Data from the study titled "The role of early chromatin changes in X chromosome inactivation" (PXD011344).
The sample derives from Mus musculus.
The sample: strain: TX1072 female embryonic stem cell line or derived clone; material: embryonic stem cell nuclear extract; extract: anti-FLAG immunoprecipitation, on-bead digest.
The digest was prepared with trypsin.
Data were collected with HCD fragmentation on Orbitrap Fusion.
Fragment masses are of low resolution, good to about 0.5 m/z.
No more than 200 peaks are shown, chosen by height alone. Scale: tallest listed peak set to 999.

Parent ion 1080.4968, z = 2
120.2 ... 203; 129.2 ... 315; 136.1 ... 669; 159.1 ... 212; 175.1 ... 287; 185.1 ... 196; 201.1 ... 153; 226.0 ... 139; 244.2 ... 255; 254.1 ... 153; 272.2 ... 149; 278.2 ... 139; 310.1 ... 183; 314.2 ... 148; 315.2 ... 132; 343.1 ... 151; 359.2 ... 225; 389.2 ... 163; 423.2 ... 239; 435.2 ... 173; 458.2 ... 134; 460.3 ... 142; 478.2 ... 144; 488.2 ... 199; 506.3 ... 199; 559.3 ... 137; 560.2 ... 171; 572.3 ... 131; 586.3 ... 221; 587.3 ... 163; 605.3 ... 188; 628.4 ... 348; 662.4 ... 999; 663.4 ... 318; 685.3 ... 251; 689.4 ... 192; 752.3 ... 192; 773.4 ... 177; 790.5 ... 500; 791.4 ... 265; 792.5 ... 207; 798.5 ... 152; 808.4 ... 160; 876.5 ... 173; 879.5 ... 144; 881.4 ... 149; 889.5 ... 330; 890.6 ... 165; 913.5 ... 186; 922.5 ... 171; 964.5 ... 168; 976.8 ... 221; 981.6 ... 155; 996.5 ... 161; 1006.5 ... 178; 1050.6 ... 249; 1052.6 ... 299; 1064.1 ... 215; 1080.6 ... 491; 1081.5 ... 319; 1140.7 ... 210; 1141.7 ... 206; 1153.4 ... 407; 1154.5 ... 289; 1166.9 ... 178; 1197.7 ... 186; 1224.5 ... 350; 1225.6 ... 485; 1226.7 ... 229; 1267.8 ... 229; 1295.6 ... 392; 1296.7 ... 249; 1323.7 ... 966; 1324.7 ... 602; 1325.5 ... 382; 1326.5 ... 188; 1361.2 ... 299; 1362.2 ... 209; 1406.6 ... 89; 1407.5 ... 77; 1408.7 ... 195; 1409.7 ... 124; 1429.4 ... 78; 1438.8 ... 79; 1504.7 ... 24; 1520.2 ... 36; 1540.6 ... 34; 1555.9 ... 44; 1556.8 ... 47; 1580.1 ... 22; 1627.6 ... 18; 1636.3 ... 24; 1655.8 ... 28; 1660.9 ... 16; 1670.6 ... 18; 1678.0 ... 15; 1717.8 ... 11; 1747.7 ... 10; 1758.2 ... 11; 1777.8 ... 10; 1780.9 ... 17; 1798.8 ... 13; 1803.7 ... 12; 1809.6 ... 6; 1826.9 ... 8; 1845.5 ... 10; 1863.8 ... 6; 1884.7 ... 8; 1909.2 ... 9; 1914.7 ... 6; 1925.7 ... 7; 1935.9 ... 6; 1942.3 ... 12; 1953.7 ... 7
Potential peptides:
* FDDGAVFLAACSSGDTDEVLK (confidence 99%)
Formula: C93H142N22O35S
Protein: Protein phosphatase 1 regulatory subunit 12A (Ppp1r12a, Q9DBR7)
Neutral mass: 2158.979 Da
Marked peaks: 129.2: y1-H2O, 359.2: y3, 435.2: b4, 478.2: a5, 488.2: y4 or b5-H2O, 506.3: b5, 586.3: y5-NH3, 605.3: b6, 752.3: b7, 876.5: y8, 1050.6: y10, 1153.4: y11, 1154.5: y11 iso1, 1197.7: b12, 1224.5: y12, 1295.6: y13, 1296.7: y13 iso1, 1323.7: b14-H2O, 1324.7: b14-H2O iso1, 1408.7: y14, 1409.7: y14 iso1, 1438.8: b15-H2O, 1540.6: b16-NH3, 1555.9: y15, 1556.8: y15 iso1, 1655.8: b17-NH3